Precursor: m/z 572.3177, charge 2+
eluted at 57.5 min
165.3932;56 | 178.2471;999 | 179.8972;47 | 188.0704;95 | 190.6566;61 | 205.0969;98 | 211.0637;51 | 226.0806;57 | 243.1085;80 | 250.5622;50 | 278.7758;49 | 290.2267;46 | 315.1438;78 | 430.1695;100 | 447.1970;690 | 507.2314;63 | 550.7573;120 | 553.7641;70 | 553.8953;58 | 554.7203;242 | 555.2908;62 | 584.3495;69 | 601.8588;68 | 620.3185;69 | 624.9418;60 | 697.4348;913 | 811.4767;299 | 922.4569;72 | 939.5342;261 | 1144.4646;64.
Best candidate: SVQRLINQW
How sure: 99%
Modified residues: none | Formula: C51H82N16O14 | Error: +1.1 ppm | Share of listed intensity explained: 51% | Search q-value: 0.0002 | Protein match: Nucleoporin NUP42 (NUP42, O15504) | Location: 177-185 | Measured neutral mass: 1142.621 Da
What each peak is: 205.0969 y1 | 243.1085 internal-NQ | 315.1438 y2-H2O | 430.1695 y3-NH3 | 447.1970 y3 | 584.3495 b5 | 697.4348 b6 | 811.4767 b7 | 939.5342 b8

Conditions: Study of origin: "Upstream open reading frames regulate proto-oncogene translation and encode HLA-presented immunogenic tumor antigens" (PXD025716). Sample origin: Homo sapiens. Conditions of this sample: material: CD34-enriched hematopoietic progenitor cells from mobilized blood; clinical group: benign (no hematological malignancy); extract: HLA class I peptides (W6/32 immunoaffinity); method: nano-LC-MS/MS, Orbitrap Fusion Lumos, CID, positive. Note that the peptides were measured with no protease digestion. The method of fragmentation was CID.